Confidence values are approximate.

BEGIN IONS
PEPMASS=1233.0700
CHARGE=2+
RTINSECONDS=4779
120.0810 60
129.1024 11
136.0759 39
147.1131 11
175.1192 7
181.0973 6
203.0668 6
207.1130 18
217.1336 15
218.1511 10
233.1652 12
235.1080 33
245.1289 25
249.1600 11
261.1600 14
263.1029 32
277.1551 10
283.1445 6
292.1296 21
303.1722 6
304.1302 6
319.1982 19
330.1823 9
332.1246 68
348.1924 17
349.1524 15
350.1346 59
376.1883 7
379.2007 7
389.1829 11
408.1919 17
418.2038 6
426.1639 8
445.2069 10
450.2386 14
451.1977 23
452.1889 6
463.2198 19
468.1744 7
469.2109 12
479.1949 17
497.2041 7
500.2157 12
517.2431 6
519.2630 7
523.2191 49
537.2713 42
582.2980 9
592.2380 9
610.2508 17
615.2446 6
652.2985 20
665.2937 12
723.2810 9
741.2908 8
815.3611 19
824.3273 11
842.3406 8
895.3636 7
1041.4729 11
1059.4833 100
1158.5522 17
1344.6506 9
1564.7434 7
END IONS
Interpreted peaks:
y1 +K: 147.1131
y2 +A: 218.1511
y3 +T: 319.1982
y4 +M: 450.2386
y5 +S: 537.2713
y6 +D: 652.2985
y7 +Y: 815.3611
y9 +PF: 1059.4833
y10 +V: 1158.5522
y12 +SV: 1344.6506
y14 +GY: 1564.7434
b2 +FD: 263.1029
b3 +S: 350.1346
b4 +F: 497.2041
y1-H2O: 129.1024
y5-H2O: 519.2630
y9-H2O: 1041.4729
b3-H2O: 332.1246
b4-H2O: 479.1949
a2: 235.1080
a4: 469.2109
int DS: 203.0668
int PF-CO: 217.1336
int FL-CO: 233.1652
int PF: 245.1289
int LY-CO: 249.1600
int FL: 261.1600
int LY: 277.1551
int YQ: 292.1296
int SFL-H2O: 330.1823
int SFL: 348.1924
int YQG: 349.1524
int PFY: 408.1919
int FYD: 426.1639
int DSFL: 463.2198
int PFYD: 523.2191
int PFYDS: 610.2508
int PFYDSM: 741.2908
imm. F: 120.0810
imm. Y: 136.0759
Plausible peptides: {"FDSFLYQGYSVVPFYDSMTAK": "99%"}
Mods: none | Molecular formula: C117H161N23O34S | Calculated monoisotopic mass: 2464.1297 Da | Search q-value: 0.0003 | Order not fixed by the main ion series: F1-D2, L5-Q7, G8-Y9, S10-V11, P13-F14

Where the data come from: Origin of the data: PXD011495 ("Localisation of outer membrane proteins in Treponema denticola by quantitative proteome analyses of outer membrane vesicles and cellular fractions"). This one is from Treponema denticola ATCC 35405. Experimental condition: strain: ATCC 35405. Proteolysis: trypsin. Recorded with HCD fragmentation (instrument: Q Exactive).